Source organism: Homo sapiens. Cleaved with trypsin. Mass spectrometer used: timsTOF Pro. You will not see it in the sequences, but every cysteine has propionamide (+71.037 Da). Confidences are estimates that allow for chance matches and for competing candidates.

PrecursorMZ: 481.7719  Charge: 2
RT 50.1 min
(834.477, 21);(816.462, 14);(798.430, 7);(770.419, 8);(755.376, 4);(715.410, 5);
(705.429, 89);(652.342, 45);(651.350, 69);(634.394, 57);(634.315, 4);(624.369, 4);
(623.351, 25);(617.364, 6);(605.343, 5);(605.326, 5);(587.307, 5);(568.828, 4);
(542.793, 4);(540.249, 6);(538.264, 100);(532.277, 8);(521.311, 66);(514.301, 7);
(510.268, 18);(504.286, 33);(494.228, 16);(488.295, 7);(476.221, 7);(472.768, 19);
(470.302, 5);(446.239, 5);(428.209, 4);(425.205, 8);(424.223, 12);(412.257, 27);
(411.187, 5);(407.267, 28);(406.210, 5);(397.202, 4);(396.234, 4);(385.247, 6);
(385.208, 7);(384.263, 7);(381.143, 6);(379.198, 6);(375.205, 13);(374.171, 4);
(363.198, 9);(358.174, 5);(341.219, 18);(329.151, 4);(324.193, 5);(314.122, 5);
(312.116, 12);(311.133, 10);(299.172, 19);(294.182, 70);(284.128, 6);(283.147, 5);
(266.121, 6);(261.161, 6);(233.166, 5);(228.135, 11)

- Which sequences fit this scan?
  QEALNLFK (almost certain, 99%)

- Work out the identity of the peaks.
  294.18 (y2 +FK) | 407.27 (y3 +L) | 521.31 (y4 +N) | 261.16 (y4(2+)) | 634.39 (y5 +L) | 705.43 (y6 +A) | 834.48 (y7 +E) | 329.15 (b3 +QEA) | 504.29 (y4-17) | 617.36 (y5-17) | 816.46 (y7-18) | 311.13 (b3-18) | 312.12 (b3-17) | 424.22 (b4-18) | 425.21 (b4-17) | 538.26 (b5-18) | 651.35 (b6-18) | 652.34 (b6-17) | 798.43 (b7-18) | 472.77 (p-18(2+)) | 228.14 (internal LN) | 299.17 (internal ALN) | 341.22 (internal LNL) | 375.21 (internal NLF) | 412.26 (internal ALNL)

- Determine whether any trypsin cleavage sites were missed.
  It has none.

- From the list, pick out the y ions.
  y2, y3, y4, y5, y6 and y7.